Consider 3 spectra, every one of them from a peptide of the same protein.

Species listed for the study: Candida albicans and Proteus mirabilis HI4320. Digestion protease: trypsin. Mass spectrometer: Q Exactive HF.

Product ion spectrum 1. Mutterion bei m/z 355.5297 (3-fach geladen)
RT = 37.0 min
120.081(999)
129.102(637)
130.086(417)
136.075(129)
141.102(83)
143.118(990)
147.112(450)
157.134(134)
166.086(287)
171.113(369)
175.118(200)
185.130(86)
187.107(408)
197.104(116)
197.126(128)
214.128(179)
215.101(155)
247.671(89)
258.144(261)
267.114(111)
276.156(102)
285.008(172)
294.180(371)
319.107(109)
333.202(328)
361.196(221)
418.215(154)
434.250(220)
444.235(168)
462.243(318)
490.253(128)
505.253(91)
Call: RGFTLDVEK
Assignment confidence: near certain
Fragment annotation:
* 120.08 = immonium F
* 129.10 = y1-H2O
* 130.09 = y1-NH3
* 147.11 = y1
* 187.11 = internal-DV-CO
* 197.10 = b2-NH3
* 214.13 = b2
* 215.10 = internal-DV
* 258.14 = y2-H2O
* 276.16 = y2
* 333.20 = a3
* 361.20 = b3
* 434.25 = a4
* 444.24 = b4-H2O
* 462.24 = b4
* 490.25 = y4

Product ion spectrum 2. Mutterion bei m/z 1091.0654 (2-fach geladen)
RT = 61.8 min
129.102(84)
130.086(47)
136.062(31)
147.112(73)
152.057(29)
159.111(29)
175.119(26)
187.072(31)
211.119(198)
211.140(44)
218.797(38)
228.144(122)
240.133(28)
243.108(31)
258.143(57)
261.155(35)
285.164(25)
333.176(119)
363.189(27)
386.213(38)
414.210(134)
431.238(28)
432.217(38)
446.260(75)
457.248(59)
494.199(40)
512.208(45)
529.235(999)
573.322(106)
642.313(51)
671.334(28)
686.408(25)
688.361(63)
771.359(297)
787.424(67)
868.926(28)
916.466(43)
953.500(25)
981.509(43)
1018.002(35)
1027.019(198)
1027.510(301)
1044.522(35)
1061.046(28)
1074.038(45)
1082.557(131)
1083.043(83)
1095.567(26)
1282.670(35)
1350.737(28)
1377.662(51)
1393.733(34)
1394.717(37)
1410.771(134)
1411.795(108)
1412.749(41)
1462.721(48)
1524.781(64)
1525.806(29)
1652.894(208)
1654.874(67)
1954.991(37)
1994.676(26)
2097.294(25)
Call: ARGEDIEPLRQEVNQLGEK
Assignment confidence: near certain
Fragment annotation:
* 129.10 = y1-H2O
* 130.09 = y1-NH3
* 147.11 = y1
* 187.07 = internal-GE
* 211.12 = b2-NH3
* 228.14 = b2
* 243.11 = internal-NQ
* 258.14 = y2-H2O
* 285.16 = b3
* 333.18 = y3
* 386.21 = a4
* 414.21 = b4
* 446.26 = y4
* 512.21 = b5-NH3
* 529.24 = b5
* 642.31 = b6
* 671.33 = y6-NH3
* 688.36 = y6
* 771.36 = b7
* 787.42 = y7
* 916.47 = y8
* 953.50 = b17^2
* 981.51 = b9
* 1018.00 = b18^2
* 1027.51 = y9-NH3
* 1044.52 = y9
* 1082.56 = prec-NH3^2
* 1377.66 = b12-NH3
* 1393.73 = y12-NH3
* 1394.72 = b12
* 1410.77 = y12
* 1652.89 = y14

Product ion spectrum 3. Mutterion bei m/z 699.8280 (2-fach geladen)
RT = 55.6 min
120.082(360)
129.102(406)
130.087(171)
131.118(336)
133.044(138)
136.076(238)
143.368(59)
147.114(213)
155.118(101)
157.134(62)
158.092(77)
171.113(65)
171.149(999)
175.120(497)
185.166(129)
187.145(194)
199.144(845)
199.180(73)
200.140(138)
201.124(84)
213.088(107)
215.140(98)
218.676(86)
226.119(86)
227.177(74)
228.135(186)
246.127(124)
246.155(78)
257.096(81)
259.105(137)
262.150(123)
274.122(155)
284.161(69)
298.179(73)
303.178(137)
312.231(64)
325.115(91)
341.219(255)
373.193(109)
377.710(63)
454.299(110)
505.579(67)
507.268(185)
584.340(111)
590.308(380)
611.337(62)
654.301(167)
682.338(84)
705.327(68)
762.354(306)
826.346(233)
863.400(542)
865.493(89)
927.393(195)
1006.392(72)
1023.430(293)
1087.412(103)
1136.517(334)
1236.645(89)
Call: VVLC[Carbamidomethyl]TGDM[Oxidation]GFGAR
Assignment confidence: near certain
Fragment annotation:
* 120.08 = immonium F
* 133.04 = immonium C(cam)
* 158.09 = y1-NH3
* 171.15 = a2
* 175.12 = y1
* 199.14 = b2
* 246.16 = y2
* 303.18 = y3
* 312.23 = b3
* 373.19 = internal-VLC[Carbamidomethyl]
* 507.27 = y5
* 590.31 = y6-CH4SO
* 654.30 = y6
* 705.33 = y7-CH4SO
* 762.35 = y8-CH4SO
* 826.35 = y8
* 863.40 = y9-CH4SO
* 927.39 = y9
* 1023.43 = y10-CH4SO
* 1087.41 = y10
* 1136.52 = y11-CH4SO

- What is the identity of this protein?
  Serine--tRNA ligase (serS, B4EV93, Proteus mirabilis).

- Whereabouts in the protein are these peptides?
  RGFTLDVEK (21-29), ARGEDIEPLRQEVNQLGEK (63-81), VVLCTGDMGFGAR (325-337).

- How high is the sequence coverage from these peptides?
  41/429 residues (10%).